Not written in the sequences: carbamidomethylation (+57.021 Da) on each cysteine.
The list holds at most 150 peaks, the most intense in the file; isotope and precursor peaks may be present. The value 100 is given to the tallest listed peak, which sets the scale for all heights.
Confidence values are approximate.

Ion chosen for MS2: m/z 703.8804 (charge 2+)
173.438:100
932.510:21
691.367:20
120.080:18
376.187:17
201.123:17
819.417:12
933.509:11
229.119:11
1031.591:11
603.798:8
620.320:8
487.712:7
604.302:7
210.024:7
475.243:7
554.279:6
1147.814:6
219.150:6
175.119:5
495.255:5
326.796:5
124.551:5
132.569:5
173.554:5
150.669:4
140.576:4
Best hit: DLFVLQASDVATK
Confidence: high
Not ruled out: none
Molecular formula: C63H103N15O21
Mass error: +0.7 ppm
Backbone bonds with an ion: 6 of 12
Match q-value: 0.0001
Precursor neutral mass: 1405.746 Da
Order taken from the database: D1-L2, S8-K13
Annotation:
620.320: y6
691.367: y7
819.417: y8
932.510: y9
1031.591: y10
229.119: b2
376.187: b3
201.123: a2
120.080: immonium F
933.509: y9 isotope

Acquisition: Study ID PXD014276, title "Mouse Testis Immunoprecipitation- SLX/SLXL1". The sample analysed here came from Mus musculus. Recorded for this sample: material: testis lysate; treatment: SLX/SLXL1 antibody immunoprecipitation. Protease: trypsin. Fragmentation used: HCD.